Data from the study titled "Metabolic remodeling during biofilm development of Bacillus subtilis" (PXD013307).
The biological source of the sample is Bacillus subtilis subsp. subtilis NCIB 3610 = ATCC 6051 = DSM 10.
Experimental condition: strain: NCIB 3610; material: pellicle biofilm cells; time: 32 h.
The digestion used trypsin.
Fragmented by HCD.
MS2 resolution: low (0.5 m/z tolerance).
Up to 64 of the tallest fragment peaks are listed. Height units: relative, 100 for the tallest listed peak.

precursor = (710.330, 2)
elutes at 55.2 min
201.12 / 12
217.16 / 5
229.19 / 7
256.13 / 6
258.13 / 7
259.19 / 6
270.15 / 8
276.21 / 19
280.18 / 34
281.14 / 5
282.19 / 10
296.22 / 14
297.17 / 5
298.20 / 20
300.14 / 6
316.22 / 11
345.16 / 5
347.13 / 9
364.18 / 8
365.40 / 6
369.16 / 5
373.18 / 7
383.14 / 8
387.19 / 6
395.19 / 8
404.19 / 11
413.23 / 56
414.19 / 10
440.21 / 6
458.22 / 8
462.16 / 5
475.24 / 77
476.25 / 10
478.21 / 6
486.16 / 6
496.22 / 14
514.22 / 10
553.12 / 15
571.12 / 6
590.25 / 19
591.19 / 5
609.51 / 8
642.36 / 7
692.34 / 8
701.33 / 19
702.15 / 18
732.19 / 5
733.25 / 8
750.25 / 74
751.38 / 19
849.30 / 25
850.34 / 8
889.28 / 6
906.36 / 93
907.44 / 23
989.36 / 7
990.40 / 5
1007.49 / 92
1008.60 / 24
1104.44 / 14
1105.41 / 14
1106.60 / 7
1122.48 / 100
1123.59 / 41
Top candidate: PSIDTGVC(+57.02)DAQTR, probability 0.99
Modifications: carbamidomethylation on C8 | Chemical formula: C56H94N18O23S | Intensity explained: 80% | Cleavages seen: 9 of 12 | Peptide ends: one end was not made by the enzyme | Residues the ladder does not order: P1-I3, T12-R13
Peak annotations:
y2: 276.21
y3: 404.19
y4: 475.24
y5: 590.25
y6: 750.25
y7: 849.30
y8: 906.36
y9: 1007.49
y10: 1122.48
b3: 298.20
b4: 413.23
b5: 514.22
b6: 571.12
y2-H2O: 258.13
y3-NH3: 387.19
y4-NH3: 458.22
y6-H2O: 732.19
y6-NH3: 733.25
y8-NH3: 889.28
y9-H2O: 989.36
y10-H2O: 1104.44
b3-H2O: 280.18
b4-H2O: 395.19
b5-H2O: 496.22
a3: 270.15
a5: 486.16
a7: 642.36
precursor-H2O^2: 701.33
b4 isotope: 414.19
y4 isotope: 476.25
y5 isotope: 591.19
y6 isotope: 751.38
y7 isotope: 850.34
y8 isotope: 907.44
y9 isotope: 1008.60
y10 isotope: 1123.59